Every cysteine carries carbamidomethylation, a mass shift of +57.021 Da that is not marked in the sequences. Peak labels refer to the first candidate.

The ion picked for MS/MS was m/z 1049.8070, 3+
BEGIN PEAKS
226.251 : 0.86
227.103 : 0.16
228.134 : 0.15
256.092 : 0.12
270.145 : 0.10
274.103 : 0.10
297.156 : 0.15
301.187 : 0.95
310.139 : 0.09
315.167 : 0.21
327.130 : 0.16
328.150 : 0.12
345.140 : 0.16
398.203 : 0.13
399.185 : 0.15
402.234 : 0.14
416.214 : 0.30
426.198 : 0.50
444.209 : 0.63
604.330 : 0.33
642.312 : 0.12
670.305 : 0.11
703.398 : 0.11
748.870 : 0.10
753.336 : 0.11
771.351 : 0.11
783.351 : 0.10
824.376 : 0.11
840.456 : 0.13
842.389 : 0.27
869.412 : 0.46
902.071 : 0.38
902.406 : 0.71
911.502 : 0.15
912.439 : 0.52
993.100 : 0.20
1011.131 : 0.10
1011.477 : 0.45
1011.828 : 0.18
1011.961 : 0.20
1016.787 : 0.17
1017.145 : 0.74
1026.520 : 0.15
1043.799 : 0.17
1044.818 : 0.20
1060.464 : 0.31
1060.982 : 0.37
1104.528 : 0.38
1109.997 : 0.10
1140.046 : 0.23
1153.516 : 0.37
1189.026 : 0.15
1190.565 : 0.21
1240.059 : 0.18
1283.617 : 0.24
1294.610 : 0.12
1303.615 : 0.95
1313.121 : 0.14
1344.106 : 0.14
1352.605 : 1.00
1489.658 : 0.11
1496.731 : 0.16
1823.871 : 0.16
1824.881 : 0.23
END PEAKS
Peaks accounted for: y3 301.187 | y4 402.234 | y6 604.330 | y7 703.398 | y8 840.456 | y9 911.502 | y10 1026.520 | y12 1283.617 | y12^2+ 642.312 | y14 1496.731 | y14^2+ 748.870 | y17 1823.871 | y17^2+ 912.439 | y19^2+ 1060.464 | y20^2+ 1109.997 | y21^2+ 1153.516 | y22^2+ 1189.026 | y25^2+ 1352.605 | y28^3+ 993.100 | y29^3+ 1016.787 | b3 228.134 | b4 315.167 | b5 444.209 | b7 670.305 | b8 771.351 | b9 842.389 | y19-98^2+ 1011.477 | y21-98^2+ 1104.528 | y22-98^2+ 1140.046 | y23-98^2+ 1190.565 | y25-98^2+ 1303.615 | b4-18 297.156 | b5-18 426.198 | b8-18 753.336 | b9-18 824.376 | a5 416.214 | prec-98^3+ 1017.145 | prec-18^3+ 1043.799 | internal EP 227.103 | internal GSE-18 256.092 | internal GSE 274.103 | internal PET-18 310.139 | internal TEN-18 327.130 | internal PET 328.150 | internal TEN 345.140 | internal PETA 399.185 | y17 isotope 1824.881
Proposed sequence: VAGSEPETASVS[Phospho]EPTENVEQDAHVTTTPGK (high)
Modified residues: phosphorylation on S12; Formula: C127H204N35O56P; Mass error: +2.0 ppm; Bonds covered: 20 of 29; Protein match: Membrane steroid-binding protein 1 (MSBP1, Q9XFM6); Location: 172-201; Taxon: Arabidopsis thaliana; Neutral mass: 3146.399 Da

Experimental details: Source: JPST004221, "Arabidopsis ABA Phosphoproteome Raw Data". Sample from Arabidopsis thaliana. The sample: strain: Col-0; genotype: wild type; material: root; treatment: abscisic acid (ABA); dose: 50 µM; time: 0 min; extract: phosphopeptide enrichment (HAMMOC). For digestion, trypsin was used. Fragmentation by HCD; spectra measured on Q Exactive.